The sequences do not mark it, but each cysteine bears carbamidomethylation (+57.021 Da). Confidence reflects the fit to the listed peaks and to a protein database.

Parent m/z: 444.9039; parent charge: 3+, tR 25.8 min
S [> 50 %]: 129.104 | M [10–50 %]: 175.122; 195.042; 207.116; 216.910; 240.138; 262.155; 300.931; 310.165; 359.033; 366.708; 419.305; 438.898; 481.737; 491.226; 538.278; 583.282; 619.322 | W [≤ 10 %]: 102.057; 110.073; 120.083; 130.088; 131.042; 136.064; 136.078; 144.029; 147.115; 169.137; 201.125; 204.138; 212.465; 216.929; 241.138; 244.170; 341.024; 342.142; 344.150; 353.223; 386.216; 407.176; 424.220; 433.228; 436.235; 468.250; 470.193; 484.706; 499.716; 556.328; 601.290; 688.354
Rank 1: EKLDDIKNDSR, almost certain
Modified residues: none; Molecular formula: C54H93N17O22; Precursor mass error: +16.3 ppm; Explained intensity: 47%; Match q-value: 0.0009; Precursor neutral mass: 1331.690 Da; Order not fixed by the main ion series: E1-K2, N8-D9
Fragment assignments: 175.122 y1 | 262.155 y2 | 491.226 y4 | 619.322 y5 | 310.165 y5 2+ | 366.708 y6 2+ | 424.220 y7 2+ | 481.737 y8 2+ | 538.278 y9 2+ | 601.290 b5 | 240.138 b2-H2O | 353.223 b3-H2O | 468.250 b4-H2O | 583.282 b5-H2O | 102.057 a1 | 438.898 precursor-H2O 3+ | 344.150 LDD internal

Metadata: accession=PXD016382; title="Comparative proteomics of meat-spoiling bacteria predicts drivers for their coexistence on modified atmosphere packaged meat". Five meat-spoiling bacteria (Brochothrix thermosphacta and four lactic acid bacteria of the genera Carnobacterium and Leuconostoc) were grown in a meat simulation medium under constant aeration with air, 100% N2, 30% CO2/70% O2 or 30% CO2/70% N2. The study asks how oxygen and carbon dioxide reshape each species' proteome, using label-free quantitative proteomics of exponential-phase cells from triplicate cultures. Conditions of this sample: material: bacterial cells; medium: meat simulation medium; time: exponential growth phase. Digest: trypsin. The instrument in this experiment was Q Exactive HF-X; ions were fragmented by HCD.